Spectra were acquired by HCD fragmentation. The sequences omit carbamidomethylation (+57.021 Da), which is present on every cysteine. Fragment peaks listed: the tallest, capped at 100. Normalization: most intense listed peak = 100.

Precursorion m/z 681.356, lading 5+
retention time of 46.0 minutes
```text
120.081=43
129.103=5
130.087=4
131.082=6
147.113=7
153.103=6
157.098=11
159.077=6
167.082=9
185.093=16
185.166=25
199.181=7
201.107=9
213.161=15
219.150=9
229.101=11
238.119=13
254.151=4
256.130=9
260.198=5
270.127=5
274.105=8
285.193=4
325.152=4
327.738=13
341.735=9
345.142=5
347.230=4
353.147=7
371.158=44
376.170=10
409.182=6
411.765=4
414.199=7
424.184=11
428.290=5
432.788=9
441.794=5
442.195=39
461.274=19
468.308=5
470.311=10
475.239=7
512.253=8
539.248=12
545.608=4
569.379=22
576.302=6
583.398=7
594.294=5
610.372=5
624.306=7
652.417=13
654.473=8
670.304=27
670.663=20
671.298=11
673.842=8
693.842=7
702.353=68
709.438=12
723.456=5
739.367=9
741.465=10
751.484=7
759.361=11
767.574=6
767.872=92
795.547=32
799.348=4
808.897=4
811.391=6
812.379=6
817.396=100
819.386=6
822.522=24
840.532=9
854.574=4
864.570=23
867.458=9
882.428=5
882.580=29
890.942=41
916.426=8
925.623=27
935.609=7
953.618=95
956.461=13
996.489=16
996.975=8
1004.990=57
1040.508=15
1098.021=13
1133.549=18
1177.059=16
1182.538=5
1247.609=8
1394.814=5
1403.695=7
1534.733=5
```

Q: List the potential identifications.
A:
* GGAKRVIISAPSADAPMFVMGVNHEKYDNSLK | strong

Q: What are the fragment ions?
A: 767.87 y13++, 702.35 y12++, 1004.99 y17++, 371.16 int(PSAD), 120.08 immonium F, 890.94 y15++, 442.20 int(PSADA), 185.17 int(VI-CO), 461.27 y4+, 1177.06 y21++, 185.09 int(PS), 1040.51 y18++, 213.16 int(VI), 238.12 int(SAP-H2O), 1098.02 y19++, 956.46 y16++, 539.25 int(PSADAP), 229.10 int(PM), 157.10 int(GV), 759.36 y13-NH3++, 376.17 int(PMF), 201.11 int(PM-CO), 167.08 int(PS-H2O), 739.37 y6+, 256.13 int(SAP), 867.46 y7+, 673.84 y11++, 274.11 int(SAD), 512.25 y13+++, 1247.61 y10+, 624.31 y10++, 693.84 y12-NH3++, 475.24 int(PMFV), 1403.70 y12+, 147.11 y1+, 131.08 int(SA-CO), 159.08 int(SA), 576.30 y5+, 129.10 y1-H2O+, 345.14 int(SADA), 594.29 y15+++, 260.20 y2+, 1534.73 y13+, 882.43 y15-NH3++, 808.90 y14-NH3++, 130.09 y1-NH3+, 347.23 y3+

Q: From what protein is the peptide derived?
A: Glyceraldehyde-3-phosphate dehydrogenase (GAPDH, P04406), residues 114 to 145.